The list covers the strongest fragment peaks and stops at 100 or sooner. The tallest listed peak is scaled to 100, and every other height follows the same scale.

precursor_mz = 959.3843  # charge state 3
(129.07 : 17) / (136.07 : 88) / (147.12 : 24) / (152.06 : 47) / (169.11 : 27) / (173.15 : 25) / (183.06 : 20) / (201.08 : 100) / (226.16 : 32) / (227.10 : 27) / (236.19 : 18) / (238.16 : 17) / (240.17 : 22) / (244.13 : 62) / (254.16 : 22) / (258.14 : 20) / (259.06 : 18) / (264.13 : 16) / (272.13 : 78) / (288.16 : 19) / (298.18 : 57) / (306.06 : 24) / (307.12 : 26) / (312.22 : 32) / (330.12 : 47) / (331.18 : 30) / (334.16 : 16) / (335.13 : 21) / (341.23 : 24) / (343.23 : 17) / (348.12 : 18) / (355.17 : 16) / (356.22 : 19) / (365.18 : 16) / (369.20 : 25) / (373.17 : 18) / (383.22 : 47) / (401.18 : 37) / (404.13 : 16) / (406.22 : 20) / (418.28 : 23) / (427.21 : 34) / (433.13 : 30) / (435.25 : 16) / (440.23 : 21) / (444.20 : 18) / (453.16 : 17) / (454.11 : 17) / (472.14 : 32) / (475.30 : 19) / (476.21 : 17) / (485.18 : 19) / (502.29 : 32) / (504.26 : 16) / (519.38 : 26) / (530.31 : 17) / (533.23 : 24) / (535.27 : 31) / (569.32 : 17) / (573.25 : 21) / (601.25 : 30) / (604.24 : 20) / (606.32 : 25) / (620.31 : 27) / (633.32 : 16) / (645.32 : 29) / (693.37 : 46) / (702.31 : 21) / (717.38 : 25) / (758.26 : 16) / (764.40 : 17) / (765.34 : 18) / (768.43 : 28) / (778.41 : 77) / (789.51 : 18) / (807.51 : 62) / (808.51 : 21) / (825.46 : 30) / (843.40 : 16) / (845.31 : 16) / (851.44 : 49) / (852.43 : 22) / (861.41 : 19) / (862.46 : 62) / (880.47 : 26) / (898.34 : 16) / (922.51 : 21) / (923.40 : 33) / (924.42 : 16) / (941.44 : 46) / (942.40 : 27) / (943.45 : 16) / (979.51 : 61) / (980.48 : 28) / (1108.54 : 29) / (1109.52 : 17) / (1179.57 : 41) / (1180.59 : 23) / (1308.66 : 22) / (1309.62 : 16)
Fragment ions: y1-H2O = 129.07 | y1 = 147.12 | a2 = 173.15 | b2-H2O = 183.06 | b2 = 201.08 | y2-H2O = 226.16 | y2 = 244.13 | b3-H2O = 254.16 | b3 = 272.13 | y3 = 331.18 | a4 = 373.17 | b4 = 401.18 | y4 = 418.28 | a5 = 444.20 | b5 = 472.14 | y5-NH3 = 502.29 | y5 = 519.38 | a6 = 573.25 | b6 = 601.25 | y6 = 606.32 | y7 = 693.37 | y8 = 764.40 | y9 = 851.44 | y9 isotope = 852.43 | b9 = 898.34 | y10 = 922.51 | y19++ = 941.44 | y11 = 979.51 | y11 isotope = 980.48 | y12 = 1108.54 | y12 isotope = 1109.52 | y13 = 1179.57 | y13 isotope = 1180.59 | y14 = 1308.66 | y14 isotope = 1309.62
Proposed peptides: {"EAAEAEPAEPS(+79.97)S(+79.97)PAAEAEGASASSTSSPK": "firm, 99%"}
Modified residues: phosphorylation on S11 and phosphorylation on S12 | Bonds covered: 21 of 28 | From protein: Myristoylated alanine-rich C-kinase substrate (Marcks, P26645) | Position in protein: 102-130 | Order not fixed by the main ion series: E1-A2, P7-E9, S11-A15

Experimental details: Species sampled: Mus musculus. Data acquired on Orbitrap Fusion Lumos. Fragments were measured at unit resolution, so match them within 0.5 m/z.